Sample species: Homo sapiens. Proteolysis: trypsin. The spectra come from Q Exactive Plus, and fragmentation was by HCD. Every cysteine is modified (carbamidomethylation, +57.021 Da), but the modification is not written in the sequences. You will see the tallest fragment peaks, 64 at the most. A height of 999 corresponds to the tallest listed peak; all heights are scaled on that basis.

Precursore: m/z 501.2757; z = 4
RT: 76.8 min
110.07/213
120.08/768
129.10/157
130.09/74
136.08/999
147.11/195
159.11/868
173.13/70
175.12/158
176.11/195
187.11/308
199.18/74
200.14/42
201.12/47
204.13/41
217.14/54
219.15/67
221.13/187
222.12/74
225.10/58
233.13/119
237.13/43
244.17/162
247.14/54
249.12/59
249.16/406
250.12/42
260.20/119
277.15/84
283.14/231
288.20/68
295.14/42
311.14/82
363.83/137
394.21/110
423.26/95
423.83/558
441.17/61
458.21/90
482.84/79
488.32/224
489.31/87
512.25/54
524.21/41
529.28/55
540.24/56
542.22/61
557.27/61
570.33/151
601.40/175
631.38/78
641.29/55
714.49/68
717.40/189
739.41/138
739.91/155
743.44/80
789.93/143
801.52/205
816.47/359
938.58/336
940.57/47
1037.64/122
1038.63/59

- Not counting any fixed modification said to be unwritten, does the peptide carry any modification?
  No, none.

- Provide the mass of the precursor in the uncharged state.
  The neutral mass is 2001.074 Da, from (m/z − 1.00728) × 4.

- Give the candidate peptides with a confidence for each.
  LYFTSESHVHSLLSILR
P(correct): 0.99

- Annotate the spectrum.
  immonium H	110.07
immonium F	120.08
immonium Y	136.08
internal-SL-28	173.13
y1	175.12
internal-SL	201.12
internal-FT-28	221.13
internal-SH	225.10
internal-HV	237.13
internal-FT	249.12
a2	249.16
b2	277.15
internal-YF-28	283.14
y2	288.20
internal-YF	311.14
internal-SESH	441.17
y4	488.32
y5	601.40
y11^2	631.38
y6	714.49
y13^2	739.41
y13^2+i	739.91
y14^2	789.93
y7	801.52
y8	938.58
y9	1037.64

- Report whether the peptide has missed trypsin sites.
  None were missed.